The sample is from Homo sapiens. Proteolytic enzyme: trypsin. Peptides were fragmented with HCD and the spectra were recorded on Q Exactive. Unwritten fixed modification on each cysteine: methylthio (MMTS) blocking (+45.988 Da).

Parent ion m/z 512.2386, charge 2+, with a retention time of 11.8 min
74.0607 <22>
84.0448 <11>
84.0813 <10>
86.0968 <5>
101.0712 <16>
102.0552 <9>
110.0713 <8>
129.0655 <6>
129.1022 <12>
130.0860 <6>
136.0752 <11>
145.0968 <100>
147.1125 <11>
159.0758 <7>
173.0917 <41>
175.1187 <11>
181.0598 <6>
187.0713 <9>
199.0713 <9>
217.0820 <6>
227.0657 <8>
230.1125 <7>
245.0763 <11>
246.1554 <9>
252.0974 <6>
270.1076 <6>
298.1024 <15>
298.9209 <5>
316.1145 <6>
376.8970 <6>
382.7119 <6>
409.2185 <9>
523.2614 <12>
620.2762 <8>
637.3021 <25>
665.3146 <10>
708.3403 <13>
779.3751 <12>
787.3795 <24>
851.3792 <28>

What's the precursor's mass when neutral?
In daltons, 1022.463, from (m/z − 1.00728) × 2.

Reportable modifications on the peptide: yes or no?
Yes. What should be reported: oxidation on M7.

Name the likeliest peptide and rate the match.
TAGEEEM(+15.99)IK
Probability: 0.99

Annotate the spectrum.
a1 (74.0607), immonium E-H2O (84.0448), immonium K-NH3 (84.0813), immonium L/I (86.0968), int(AG-CO) (101.0712), immonium E (102.0552), int(AG) (129.0655), y1-H2O (129.1022), y1-NH3 (130.0860), a2 (145.0968), y1 (147.1125), int(GE-CO) (159.0758), b2 (173.0917), int(GE) (187.0713), b3 (230.1125), int(GEE-H2O) (298.1024), int(GEE) (316.1145), y5 (665.3146), y7-CH4SO (787.3795), y7 (851.3792)